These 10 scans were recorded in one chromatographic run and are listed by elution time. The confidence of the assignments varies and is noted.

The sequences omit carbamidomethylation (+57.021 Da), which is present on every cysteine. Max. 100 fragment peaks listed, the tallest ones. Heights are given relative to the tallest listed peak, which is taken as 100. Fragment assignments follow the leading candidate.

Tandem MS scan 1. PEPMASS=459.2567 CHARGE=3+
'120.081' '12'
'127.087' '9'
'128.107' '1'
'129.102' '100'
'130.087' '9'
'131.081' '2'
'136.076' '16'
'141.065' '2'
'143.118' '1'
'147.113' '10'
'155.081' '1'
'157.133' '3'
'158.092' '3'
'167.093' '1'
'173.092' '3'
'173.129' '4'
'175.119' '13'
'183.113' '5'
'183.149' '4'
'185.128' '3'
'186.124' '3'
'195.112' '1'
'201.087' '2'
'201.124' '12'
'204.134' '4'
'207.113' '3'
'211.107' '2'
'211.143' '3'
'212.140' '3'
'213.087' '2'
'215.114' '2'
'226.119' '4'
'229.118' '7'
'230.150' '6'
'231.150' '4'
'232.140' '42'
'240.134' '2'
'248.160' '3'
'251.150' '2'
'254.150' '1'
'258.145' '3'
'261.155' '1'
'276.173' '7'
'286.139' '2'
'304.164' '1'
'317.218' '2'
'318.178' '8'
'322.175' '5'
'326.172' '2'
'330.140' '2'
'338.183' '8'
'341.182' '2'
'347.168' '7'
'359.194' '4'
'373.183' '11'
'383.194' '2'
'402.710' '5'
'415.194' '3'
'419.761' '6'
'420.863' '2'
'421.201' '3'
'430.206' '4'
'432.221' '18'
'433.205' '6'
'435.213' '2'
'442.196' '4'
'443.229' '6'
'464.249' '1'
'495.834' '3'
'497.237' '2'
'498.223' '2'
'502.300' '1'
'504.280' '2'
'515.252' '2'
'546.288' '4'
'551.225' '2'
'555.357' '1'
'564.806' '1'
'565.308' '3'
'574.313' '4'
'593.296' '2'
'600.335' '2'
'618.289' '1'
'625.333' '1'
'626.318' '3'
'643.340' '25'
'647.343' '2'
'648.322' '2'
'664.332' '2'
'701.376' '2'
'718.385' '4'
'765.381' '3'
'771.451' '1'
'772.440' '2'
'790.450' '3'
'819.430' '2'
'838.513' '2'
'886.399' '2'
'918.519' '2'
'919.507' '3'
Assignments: 147.113 (y1 +K), 261.155 (y2 +N), 131.081 (y2 2+), 318.178 (y3 +G), 433.205 (y4 +D), 546.288 (y5 +L), 643.340 (y6 +P), 322.175 (y6 2+), 230.150 (b2 +TK), 359.194 (b3 +E), 129.102 (y1-H2O), 130.087 (y1-NH3), 415.194 (y4-H2O), 625.333 (y6-H2O), 626.318 (y6-NH3), 564.806 (y10-H2O 2+), 212.140 (b2-H2O), 341.182 (b3-H2O), 286.139 (internal LDG), 326.172 (internal PLD), 383.194 (internal PLDG), 497.237 (internal PLDGN), 504.280 (internal KEVF), 120.081 (immonium F)
Peptide call: TKEVFKPLDGNK - 0.99
Molecular formula: C62H102N16O19
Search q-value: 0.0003

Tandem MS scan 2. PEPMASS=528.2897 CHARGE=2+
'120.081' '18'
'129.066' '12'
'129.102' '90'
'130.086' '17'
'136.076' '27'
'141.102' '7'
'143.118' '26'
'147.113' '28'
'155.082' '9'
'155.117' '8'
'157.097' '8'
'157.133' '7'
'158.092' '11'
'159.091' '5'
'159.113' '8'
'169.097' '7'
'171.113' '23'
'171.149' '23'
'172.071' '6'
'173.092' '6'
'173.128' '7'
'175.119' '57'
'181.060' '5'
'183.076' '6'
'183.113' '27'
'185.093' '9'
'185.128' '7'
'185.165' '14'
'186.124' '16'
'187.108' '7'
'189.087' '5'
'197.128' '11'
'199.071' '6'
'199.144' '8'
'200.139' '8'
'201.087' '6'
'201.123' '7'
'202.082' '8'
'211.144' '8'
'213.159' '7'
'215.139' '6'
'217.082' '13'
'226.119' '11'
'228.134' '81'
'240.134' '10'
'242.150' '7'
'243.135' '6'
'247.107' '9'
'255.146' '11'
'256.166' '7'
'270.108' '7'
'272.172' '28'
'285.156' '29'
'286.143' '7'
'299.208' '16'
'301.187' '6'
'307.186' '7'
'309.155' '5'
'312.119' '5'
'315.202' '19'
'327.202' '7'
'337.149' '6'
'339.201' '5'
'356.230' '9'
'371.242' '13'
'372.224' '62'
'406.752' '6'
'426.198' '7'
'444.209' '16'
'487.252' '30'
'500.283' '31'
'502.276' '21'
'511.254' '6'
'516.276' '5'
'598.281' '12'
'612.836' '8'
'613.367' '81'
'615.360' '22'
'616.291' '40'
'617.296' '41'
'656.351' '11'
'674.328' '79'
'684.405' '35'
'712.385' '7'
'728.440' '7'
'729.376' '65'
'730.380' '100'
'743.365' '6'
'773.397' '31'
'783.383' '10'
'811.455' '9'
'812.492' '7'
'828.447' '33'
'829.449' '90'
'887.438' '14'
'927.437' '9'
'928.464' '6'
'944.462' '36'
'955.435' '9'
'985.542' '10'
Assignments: 147.113 (y1 +K), 315.202 (y3 +PA), 372.224 (y4 +G), 487.252 (y5 +D), 616.291 (y6 +E), 729.376 (y7 +L), 828.447 (y8 +V), 129.066 (b2 +AG), 228.134 (b3 +V), 327.202 (b4 +V), 129.102 (y1-H2O), 130.086 (y1-NH3), 201.123 (y2-NH3), 598.281 (y6-H2O), 200.139 (a3), 299.208 (a4), 226.119 (internal GPA), 256.166 (internal GVV), 270.108 (internal DGP)
Peptide call: AGVVLEDGPAK - 0.99
Molecular formula: C46H78N12O16
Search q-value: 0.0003

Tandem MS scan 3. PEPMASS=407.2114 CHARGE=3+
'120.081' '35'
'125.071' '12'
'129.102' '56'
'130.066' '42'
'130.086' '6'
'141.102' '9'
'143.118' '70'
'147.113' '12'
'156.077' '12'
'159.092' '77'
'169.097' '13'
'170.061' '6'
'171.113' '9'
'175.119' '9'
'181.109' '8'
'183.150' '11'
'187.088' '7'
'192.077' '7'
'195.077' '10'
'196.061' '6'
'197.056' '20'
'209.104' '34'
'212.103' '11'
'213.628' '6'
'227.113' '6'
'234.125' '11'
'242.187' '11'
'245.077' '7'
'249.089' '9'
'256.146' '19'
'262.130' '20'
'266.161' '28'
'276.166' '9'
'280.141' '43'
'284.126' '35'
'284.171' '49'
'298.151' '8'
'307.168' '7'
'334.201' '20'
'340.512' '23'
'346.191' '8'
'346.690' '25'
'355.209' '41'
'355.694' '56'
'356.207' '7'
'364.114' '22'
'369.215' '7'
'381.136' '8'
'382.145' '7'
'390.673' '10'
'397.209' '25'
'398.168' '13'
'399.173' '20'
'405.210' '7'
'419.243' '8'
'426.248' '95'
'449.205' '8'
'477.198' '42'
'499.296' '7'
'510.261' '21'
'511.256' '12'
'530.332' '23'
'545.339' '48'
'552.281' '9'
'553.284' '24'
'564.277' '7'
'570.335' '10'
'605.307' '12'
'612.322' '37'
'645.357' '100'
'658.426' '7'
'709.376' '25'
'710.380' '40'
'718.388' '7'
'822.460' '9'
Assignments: 147.113 (y1 +K), 284.171 (y2 +H), 355.209 (y3 +A), 426.248 (y4 +A), 213.628 (y4 2+), 612.322 (y5 +W), 709.376 (y6 +P), 822.460 (y7 +L), 553.284 (y10 2+ +PAD), 212.103 (b2 +NP), 398.168 (b4 +AD), 511.256 (b5 +L), 129.102 (y1-H2O), 130.086 (y1-NH3), 266.161 (y2-H2O), 298.151 (y5-NH3 2+), 195.077 (b2-NH3), 381.136 (b4-NH3), 280.141 (internal AAH), 284.126 (internal PAD), 397.209 (internal PADL), 159.092 (immonium W)
Peptide call: NPADLPWAAHK - 0.99
Molecular formula: C56H82N16O15
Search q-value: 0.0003

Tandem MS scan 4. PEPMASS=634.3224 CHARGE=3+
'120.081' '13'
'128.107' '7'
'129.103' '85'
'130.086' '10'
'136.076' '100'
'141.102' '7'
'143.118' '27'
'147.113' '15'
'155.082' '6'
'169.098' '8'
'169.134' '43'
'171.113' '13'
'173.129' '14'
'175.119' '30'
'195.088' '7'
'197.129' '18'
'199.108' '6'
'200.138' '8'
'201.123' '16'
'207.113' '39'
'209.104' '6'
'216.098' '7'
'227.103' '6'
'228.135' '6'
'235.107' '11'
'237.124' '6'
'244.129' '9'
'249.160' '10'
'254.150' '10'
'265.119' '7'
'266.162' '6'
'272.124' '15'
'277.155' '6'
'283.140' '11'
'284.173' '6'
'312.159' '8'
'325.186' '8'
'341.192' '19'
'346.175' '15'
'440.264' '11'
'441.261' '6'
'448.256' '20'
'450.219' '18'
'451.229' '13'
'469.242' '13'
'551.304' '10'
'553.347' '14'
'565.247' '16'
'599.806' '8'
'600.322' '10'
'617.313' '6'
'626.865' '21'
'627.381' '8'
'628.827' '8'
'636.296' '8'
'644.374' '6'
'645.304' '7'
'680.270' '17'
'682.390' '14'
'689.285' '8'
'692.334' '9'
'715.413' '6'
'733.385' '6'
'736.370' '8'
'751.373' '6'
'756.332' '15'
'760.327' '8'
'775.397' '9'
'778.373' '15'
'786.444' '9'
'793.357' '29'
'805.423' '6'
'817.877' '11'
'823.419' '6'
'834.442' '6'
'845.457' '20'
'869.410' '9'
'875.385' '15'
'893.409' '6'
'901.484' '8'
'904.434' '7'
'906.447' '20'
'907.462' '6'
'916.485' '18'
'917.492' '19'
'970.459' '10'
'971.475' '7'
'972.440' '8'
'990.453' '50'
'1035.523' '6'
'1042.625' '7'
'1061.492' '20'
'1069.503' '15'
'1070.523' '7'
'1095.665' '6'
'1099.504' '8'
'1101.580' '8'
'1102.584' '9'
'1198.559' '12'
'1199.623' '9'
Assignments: 147.113 (y1 +K), 284.173 (y2 +H), 341.192 (y3 +G), 440.264 (y4 +V), 553.347 (y5 +L), 682.390 (y6 +E), 845.457 (y7 +Y), 916.485 (y8 +A), 1101.580 (y10 +GQ), 599.806 (y11 2+ +P), 235.107 (b2 +AY), 129.103 (y1-H2O), 130.086 (y1-NH3), 266.162 (y2-H2O), 906.447 (y18-H2O 2+), 869.410 (b18-NH3 2+), 207.113 (a2), 216.098 (internal GAS), 228.135 (internal VGA), 254.150 (internal PVG), 283.140 (internal PGQ), 325.186 (internal PVGA), 469.242 (internal PVGASG), 136.076 (immonium Y), 917.492 (y8 M+1), 1102.584 (y10 M+1)
Peptide call: AYPVGASGPGQAYELVGHK - 0.99
Molecular formula: C86H129N23O26
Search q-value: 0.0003

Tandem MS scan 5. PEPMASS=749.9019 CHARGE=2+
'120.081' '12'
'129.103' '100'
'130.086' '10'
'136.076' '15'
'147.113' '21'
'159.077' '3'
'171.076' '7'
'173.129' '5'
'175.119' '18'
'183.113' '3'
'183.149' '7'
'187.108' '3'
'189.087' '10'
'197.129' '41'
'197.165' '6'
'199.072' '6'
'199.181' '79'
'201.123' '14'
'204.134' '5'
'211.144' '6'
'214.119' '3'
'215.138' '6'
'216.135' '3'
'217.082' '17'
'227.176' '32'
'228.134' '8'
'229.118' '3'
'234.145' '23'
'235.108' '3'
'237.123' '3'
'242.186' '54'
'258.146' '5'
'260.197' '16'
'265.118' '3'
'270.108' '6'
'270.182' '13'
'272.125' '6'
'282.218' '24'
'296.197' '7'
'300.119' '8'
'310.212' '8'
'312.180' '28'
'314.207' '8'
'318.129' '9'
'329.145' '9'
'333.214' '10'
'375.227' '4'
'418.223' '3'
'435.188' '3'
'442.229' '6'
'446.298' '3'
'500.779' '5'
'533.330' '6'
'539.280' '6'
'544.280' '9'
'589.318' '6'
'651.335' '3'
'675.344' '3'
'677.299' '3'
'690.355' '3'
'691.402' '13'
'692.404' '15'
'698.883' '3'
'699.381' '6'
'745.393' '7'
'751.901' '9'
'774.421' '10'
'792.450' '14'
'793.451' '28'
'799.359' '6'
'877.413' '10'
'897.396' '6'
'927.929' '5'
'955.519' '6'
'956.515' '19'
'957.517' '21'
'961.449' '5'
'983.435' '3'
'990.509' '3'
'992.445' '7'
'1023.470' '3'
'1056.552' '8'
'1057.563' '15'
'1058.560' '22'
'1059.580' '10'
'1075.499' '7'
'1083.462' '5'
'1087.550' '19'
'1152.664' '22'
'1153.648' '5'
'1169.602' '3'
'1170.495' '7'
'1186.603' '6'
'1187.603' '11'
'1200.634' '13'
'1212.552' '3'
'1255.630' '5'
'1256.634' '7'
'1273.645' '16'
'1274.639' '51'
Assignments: 147.113 (y1 +K), 234.145 (y2 +S), 333.214 (y3 +V), 446.298 (y4 +I), 533.330 (y5 +S), 691.402 (y7 +GT), 792.450 (y8 +T), 955.519 (y9 +Y), 1056.552 (y10 +T), 227.176 (b2 +LL), 314.207 (b3 +S), 129.103 (y1-H2O), 130.086 (y1-NH3), 216.135 (y2-H2O), 296.197 (b3-H2O), 199.181 (a2), 300.119 (internal SET-H2O), 318.129 (internal SET), 136.076 (immonium Y)
Peptide call: LLSETYTGTSIVSK - 0.99
Molecular formula: C66H111N15O24
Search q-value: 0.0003

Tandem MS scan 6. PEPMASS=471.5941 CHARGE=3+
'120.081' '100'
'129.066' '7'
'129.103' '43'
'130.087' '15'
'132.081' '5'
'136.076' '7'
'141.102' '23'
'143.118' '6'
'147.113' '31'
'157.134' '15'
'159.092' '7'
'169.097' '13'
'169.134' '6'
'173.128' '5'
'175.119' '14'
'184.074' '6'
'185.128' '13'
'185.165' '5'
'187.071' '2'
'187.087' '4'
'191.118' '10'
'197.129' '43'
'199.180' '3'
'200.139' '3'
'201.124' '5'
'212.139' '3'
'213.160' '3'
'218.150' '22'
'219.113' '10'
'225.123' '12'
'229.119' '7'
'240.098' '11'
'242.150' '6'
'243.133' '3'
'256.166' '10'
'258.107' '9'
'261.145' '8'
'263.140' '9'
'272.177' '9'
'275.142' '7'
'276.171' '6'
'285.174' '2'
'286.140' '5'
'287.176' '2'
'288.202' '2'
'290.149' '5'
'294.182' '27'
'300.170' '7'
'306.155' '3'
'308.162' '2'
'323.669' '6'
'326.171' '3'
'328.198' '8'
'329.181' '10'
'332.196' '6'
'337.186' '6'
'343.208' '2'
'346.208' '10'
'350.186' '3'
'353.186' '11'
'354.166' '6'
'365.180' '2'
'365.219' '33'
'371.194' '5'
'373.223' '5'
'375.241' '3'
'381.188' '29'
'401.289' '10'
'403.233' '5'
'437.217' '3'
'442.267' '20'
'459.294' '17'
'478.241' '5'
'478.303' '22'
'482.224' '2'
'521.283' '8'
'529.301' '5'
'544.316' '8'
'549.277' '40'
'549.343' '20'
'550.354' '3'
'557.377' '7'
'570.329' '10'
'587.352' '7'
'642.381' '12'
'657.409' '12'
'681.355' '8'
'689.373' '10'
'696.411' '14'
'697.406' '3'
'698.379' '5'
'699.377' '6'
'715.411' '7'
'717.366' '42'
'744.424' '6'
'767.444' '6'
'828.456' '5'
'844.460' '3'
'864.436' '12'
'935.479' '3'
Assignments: 147.113 (y1 +K), 294.182 (y2 +F), 365.219 (y3 +A), 478.303 (y4 +I), 549.343 (y5 +A), 696.411 (y6 +F), 767.444 (y7 +A), 381.188 (b4), 478.241 (b5 +P), 549.277 (b6 +A), 275.142 (b6 2+), 323.669 (b7 2+ +P), 717.366 (b8 +A), 864.436 (b9 +F), 935.479 (b10 +A), 129.103 (y1-H2O), 130.087 (y1-NH3), 276.171 (y2-H2O), 350.186 (b8-H2O 2+), 521.283 (a6), 689.373 (a8), 256.166 (internal AIA), 290.149 (internal AFA), 306.155 (internal HPA), 332.196 (internal FAI), 337.186 (internal PAPA), 403.233 (internal AFAI), 120.081 (immonium F)
Peptide call: SGVHPAPAFAIAFK - 0.99
Molecular formula: C68H101N17O16
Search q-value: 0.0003

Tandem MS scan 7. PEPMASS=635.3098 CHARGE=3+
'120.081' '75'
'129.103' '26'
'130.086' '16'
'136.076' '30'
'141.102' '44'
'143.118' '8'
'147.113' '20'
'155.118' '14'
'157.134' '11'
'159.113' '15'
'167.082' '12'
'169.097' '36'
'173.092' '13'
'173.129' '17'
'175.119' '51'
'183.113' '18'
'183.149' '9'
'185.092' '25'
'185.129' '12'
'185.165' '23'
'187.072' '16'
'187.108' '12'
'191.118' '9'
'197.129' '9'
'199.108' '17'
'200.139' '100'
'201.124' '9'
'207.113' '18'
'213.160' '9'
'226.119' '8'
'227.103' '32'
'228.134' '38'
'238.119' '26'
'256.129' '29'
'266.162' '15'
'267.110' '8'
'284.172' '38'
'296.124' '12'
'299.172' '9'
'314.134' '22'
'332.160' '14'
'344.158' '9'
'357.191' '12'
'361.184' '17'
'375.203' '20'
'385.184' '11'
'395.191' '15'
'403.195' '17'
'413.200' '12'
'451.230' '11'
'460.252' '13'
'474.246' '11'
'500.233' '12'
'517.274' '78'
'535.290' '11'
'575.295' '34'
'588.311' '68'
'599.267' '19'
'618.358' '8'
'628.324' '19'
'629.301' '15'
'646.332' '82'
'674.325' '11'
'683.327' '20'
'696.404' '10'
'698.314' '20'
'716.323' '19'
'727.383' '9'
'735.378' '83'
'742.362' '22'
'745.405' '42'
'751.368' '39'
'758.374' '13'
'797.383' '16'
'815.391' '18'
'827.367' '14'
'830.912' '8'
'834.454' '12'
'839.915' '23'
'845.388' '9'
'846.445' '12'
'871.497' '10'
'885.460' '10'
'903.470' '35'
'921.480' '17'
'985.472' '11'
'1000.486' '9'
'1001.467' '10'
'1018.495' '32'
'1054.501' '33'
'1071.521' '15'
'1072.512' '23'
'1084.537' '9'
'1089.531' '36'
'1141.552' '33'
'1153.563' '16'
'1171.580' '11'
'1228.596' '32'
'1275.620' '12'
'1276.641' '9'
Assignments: no ion series assigned
Peptide call: no reliable match

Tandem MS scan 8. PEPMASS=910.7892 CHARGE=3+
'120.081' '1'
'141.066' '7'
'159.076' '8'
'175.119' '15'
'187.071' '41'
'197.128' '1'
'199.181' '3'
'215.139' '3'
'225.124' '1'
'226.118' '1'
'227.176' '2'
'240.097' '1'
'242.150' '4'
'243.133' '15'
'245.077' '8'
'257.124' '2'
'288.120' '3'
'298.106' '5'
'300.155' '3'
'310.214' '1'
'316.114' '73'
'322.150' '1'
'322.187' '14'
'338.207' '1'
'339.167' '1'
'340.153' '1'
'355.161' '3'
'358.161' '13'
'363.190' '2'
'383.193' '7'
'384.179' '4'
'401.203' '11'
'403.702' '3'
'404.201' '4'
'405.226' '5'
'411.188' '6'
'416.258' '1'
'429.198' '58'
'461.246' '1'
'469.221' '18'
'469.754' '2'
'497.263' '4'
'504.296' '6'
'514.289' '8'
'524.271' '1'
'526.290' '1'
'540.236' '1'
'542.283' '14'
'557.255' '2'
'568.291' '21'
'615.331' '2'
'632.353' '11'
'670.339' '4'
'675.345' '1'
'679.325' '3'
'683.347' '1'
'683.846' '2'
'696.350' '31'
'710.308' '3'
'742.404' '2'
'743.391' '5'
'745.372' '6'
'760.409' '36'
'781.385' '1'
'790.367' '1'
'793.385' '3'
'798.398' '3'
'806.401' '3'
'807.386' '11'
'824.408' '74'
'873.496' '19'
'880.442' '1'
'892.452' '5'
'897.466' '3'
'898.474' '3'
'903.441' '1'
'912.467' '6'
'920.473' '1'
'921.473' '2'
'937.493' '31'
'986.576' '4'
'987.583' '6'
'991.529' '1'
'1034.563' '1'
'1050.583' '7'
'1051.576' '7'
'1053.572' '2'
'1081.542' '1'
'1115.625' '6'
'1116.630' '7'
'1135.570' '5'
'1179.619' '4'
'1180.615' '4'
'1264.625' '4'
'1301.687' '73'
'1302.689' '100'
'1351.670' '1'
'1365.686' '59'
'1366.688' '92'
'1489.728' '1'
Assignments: 175.119 (y1 +R), 1135.570 (y10), 568.291 (y10 2+), 1264.625 (y11 +E), 159.076 (b2 +GT), 401.203 (b4 +LE), 514.289 (b5 +L), 1365.686 (b13), 683.347 (b13 2+), 798.398 (b15 2+ +TE), 141.066 (b2-H2O), 383.193 (b4-H2O), 120.081 (immonium F), 683.846 (b13 2+ M+1), 1366.688 (b13 M+1)
Peptide call: GTLELNVHSSVEVTEESGELRFAAR - 0.90
Molecular formula: C116H188N34O42
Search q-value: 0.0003

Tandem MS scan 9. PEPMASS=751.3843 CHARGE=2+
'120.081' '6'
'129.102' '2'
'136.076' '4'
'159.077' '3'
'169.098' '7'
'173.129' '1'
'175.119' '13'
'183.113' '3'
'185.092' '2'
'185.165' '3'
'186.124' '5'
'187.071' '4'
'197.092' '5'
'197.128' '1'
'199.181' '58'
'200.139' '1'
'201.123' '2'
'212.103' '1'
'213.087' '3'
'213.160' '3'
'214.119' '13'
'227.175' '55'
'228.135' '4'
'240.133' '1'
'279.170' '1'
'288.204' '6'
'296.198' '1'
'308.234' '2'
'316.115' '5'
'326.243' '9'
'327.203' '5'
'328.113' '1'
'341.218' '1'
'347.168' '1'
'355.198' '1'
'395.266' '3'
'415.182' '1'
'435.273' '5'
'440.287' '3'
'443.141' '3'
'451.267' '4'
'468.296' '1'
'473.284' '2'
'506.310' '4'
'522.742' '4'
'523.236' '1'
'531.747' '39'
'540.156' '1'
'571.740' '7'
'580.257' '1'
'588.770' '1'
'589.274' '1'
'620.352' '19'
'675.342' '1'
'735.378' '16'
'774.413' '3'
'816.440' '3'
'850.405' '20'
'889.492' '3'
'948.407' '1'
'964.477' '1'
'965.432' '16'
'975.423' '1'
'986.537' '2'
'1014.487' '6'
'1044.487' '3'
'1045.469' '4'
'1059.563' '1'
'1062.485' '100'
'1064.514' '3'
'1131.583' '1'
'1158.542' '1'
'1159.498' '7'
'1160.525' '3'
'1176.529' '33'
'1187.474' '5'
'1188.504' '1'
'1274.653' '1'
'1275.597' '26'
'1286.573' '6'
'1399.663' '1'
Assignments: 175.119 (y1 +R), 288.204 (y2 +L), 435.273 (y3 +F), 506.310 (y4 +A), 620.352 (y5 +N), 735.378 (y6 +D), 850.405 (y7 +D), 965.432 (y8 +D), 1062.485 (y9 +P), 531.747 (y9 2+), 1176.529 (y10 +N), 588.770 (y10 2+), 1275.597 (y11 +V), 227.175 (b2 +LI), 326.243 (b3 +V), 440.287 (b4 +N), 948.407 (y8-NH3), 1045.469 (y9-NH3), 522.742 (y9-H2O 2+), 523.236 (y9-NH3 2+), 1159.498 (y10-NH3), 580.257 (y10-NH3 2+), 308.234 (b3-H2O), 199.181 (a2), 185.092 (internal PD-CO), 185.165 (internal IV-CO), 186.124 (internal VN-CO), 212.103 (internal NP), 213.087 (internal PD), 213.160 (internal IV), 214.119 (internal VN), 327.203 (internal IVN), 328.113 (internal PDD), 443.141 (internal PDDD), 120.081 (immonium F), 589.274 (y10 2+ M+1)
Peptide call: LIVNPDDDNAFLR - 0.99
Molecular formula: C66H104N18O22
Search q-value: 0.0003

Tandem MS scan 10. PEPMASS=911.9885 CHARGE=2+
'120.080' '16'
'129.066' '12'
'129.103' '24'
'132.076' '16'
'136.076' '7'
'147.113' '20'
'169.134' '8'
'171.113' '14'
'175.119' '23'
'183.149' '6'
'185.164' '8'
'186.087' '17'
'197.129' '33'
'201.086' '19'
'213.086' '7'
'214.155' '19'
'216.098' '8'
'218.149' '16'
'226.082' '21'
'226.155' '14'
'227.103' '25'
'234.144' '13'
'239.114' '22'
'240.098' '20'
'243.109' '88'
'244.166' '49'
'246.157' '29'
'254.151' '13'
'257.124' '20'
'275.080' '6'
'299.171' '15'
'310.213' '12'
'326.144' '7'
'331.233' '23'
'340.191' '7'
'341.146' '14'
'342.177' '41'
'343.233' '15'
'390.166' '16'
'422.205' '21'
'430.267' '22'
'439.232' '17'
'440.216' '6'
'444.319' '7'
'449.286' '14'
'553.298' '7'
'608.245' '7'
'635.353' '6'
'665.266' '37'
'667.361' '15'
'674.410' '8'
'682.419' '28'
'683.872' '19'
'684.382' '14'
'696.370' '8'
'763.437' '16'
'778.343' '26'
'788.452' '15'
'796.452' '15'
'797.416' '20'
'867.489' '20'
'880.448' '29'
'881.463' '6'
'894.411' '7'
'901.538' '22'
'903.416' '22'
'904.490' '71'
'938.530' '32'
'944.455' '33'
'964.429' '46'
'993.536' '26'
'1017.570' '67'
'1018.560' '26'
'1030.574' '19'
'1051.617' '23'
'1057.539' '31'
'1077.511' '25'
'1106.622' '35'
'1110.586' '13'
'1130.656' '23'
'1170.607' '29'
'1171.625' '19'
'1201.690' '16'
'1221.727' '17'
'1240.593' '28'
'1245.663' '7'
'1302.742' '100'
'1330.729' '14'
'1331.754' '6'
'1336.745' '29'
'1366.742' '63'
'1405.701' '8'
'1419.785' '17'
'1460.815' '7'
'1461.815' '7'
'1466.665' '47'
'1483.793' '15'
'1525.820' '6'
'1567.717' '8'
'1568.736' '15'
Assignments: 175.119 (y1 +R), 696.370 (y6), 797.416 (y7 +T), 944.455 (y8 +M[+15.9949]), 1057.539 (y9 +I), 1170.607 (y10 +L), 635.353 (y11 2+ +V), 1366.742 (y12 +P), 683.872 (y12 2+), 171.113 (b2 +LG), 299.171 (b3 +Q), 880.448 (y8-CH4SO), 993.536 (y9-CH4SO), 1106.622 (y10-CH4SO), 1302.742 (y12-CH4SO), 1460.815 (y14-CH4SO), 439.232 (b5-H2O), 440.216 (b5-NH3), 1110.586 (b11-NH3), 136.076 (immonium Y), 1461.815 (y14-CH4SO M+1)
Peptide call: LGQGTPVLIM[+15.9949]TSYASLR - 0.90
Molecular formula: C80H135N21O25S
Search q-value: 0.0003
Apparently also in the isolation window: NQVM[+15.9949]DGLLAANPIEVPK, charge 2, m/z 912.98; its peaks: 147.113 (y1), 243.109 (b2), 244.166 (y2), 342.177 (b3), 343.233 (y3), 682.419 (y6), 796.452 (y7), 867.489 (y8), 938.530 (y9), 1051.617 (y10), 1221.727 (y12), 1240.593 (b12), 1336.745 (y13), 1483.793 (y14)

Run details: Cleaved with trypsin. Which instrument and fragmentation? Q Exactive Plus and HCD.